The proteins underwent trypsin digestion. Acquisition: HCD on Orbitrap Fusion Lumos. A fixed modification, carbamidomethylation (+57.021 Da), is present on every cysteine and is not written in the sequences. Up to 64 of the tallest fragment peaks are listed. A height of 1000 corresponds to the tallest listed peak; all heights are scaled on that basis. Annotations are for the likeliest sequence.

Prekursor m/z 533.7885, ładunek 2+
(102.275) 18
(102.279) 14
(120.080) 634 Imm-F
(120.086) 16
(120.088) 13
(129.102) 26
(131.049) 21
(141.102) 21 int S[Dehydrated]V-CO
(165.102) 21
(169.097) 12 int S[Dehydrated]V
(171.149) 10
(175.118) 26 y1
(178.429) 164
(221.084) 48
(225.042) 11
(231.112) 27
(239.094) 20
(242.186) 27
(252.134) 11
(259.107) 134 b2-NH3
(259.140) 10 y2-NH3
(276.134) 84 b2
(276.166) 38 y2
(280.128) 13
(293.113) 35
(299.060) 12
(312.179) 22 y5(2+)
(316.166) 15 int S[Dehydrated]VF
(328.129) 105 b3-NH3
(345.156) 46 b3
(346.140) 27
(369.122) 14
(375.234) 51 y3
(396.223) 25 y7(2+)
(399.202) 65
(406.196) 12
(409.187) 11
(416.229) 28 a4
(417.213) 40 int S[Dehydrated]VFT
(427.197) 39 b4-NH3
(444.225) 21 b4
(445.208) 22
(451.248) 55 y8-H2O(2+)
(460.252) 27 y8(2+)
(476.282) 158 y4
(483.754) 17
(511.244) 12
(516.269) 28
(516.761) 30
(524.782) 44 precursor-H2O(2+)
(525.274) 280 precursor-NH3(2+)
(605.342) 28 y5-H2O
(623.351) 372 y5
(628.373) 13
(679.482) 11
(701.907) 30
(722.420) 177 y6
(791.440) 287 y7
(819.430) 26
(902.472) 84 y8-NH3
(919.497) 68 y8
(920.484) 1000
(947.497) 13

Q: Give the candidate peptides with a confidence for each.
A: FQS[Dehydrated]VFTVTR
Confidence: 90%